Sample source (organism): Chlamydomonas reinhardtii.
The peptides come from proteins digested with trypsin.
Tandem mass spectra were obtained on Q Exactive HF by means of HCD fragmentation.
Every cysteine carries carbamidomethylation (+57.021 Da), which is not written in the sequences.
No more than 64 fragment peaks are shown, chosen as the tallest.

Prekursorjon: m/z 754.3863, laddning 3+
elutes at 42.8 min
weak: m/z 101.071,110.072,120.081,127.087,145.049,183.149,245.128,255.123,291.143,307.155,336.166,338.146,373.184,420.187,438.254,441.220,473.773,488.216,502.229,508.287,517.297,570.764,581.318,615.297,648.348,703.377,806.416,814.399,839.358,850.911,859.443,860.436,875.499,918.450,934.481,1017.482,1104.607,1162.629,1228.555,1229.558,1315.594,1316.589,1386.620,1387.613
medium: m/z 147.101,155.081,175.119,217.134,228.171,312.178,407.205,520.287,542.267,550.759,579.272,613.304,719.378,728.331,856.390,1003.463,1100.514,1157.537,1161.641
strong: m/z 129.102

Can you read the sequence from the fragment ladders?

A neutral mass of 2260.137 Da follows from the precursor at m/z 754.3863 with charge 3+.

Here is the y series, read from the C-terminus and starting from water plus a proton (19.018):
y1 175.119: +156.101 = R
y2 312.178: +137.059 = H
y3 441.220: +129.042 = E
y4 542.267: +101.047 = T
y5 613.304: +71.037 = A
y6 728.331: +115.027 = D
y7 856.390: +128.059 = Q
y8 1003.463: +147.073 = F
y9 1100.514: +97.051 = P
y10 1157.537: +57.023 = G
y11 1228.555: +71.018 = A
y12 1315.594: +87.039 = S
y13 1386.620: +71.026 = A
Delta (MH+ - last y): 874.52 = a gap (residues unknown)

The b ions, taken from the N-terminus, build up from a proton (1.007):
b2 228.171: +227.164 = a gap that could be K + V
b ion 875.499: +647.328 = a gap (residues unknown)
b ion 1104.607: +229.108 = a gap that could be Q + T
b ion 1161.641: +57.034 = G

Reading, N- to C-terminus: {227.164}{647.328}ASAGPFQDATEHR (unresolved stretches are given as masses).

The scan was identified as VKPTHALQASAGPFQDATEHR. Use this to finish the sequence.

227.164: VK, 227.163 by calculation
647.328: PTHALQ, 647.339 by calculation
Peptide mass: 2260.135 Da (calculated).

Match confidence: 0.95
Interpreted peaks:
- y1, 175.12
- y2, 312.18
- y3, 441.22
- y4, 542.27
- y5, 613.30
- y5++, 307.16
- y6, 728.33
- y7, 856.39
- y8, 1003.46
- y8++, 502.23
- y9, 1100.51
- y9++, 550.76
- y10, 1157.54
- y10++, 579.27
- y11, 1228.56
- y12, 1315.59
- y13, 1386.62
- y15++, 814.40
- y17++, 918.45
- y19++, 1017.48
- b2, 228.17
- b8, 875.50
- b8++, 438.25
- b9++, 473.77
- b10++, 517.30
- b11, 1104.61
- b12, 1161.64
- b12++, 581.32
- b14++, 703.38
- b17++, 860.44
- y7-NH3, 839.36
- y7-NH3++, 420.19
- y10-NH3++, 570.76
- b10-H2O++, 508.29
- int(GP-CO), 127.09
- int(GP), 155.08
- int(PF-CO), 217.13
- int(PF), 245.13
- int(PTH), 336.17
- int(PFQ), 373.18
- int(PTHA), 407.21
- int(PFQD), 488.22
- int(PTHAL), 520.29
- int(PTHALQ), 648.35
- Q immonium, 101.07
- H immonium, 110.07
- F immonium, 120.08
- y11 M+1, 1229.56
- y12 M+1, 1316.59
- y13 M+1, 1387.61